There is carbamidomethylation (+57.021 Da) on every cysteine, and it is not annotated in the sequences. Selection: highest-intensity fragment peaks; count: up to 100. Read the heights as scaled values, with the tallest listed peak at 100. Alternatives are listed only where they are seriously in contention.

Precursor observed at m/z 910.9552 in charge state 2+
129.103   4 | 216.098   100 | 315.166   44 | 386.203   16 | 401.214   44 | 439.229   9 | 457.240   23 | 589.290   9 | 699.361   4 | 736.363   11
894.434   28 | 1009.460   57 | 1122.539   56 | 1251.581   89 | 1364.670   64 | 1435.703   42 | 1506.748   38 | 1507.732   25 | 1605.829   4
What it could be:
1) SQVAALEIDSAFSTPER (confidence 99%)
Elemental formula: C78H125N21O29
Precursor mass error: +0.4 ppm
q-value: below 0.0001
Organism: Pseudomonas putida
Neutral mass: 1819.896 Da
Marked peaks: y3 at 401.214, y5 at 589.290, y6 at 736.363, y8 at 894.434, y9 at 1009.460, y10 at 1122.539, y11 at 1251.581, y12 at 1364.670, y13 at 1435.703, y14 at 1506.748, y15 at 1605.829, b2 at 216.098, b3 at 315.166, b4 at 386.203, b5 at 457.240, b7 at 699.361, b5-H2O at 439.229

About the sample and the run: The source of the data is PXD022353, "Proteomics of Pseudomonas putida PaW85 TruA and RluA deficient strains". organism=Pseudomonas putida KT2440. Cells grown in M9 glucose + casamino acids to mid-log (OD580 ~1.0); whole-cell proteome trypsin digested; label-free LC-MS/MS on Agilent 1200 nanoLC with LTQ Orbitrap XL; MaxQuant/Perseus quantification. Recorded for this sample: strain: PaW85 (KT2440 isogenic); material: whole cells; genotype: rluA deletion; medium: M9 glucose + casamino acids; time: mid-log phase. Protein cleavage by trypsin. Recorded on LTQ Orbitrap XL.